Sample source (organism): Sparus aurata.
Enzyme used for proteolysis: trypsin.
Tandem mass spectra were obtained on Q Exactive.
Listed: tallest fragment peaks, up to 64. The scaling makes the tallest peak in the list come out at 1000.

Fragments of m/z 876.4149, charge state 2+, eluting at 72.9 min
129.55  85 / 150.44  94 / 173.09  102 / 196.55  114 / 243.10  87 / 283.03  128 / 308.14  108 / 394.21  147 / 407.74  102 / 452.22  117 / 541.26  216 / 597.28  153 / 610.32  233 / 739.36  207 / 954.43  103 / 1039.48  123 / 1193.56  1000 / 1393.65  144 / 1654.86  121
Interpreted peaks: 610.32 -> y6 | 739.36 -> y7 +E | 1039.48 -> y10 +GGW | 1193.56 -> y12 +PG | 597.28 -> y12 2+ | 1393.65 -> y14 +AE | 541.26 -> b6-H2O | 173.09 -> internal TA
Sequence: GTVTAEPGGGWEGSATFK [highly likely]
Theoretical neutral mass: 1750.8162 Da
Mass error: -0.6 ppm
Protein's organism: Sparus aurata
Neutral mass: 1750.815 Da
Order not shown by the fragments: G1-T4, A5-E6, P7-G8, G9-W11, G13-K18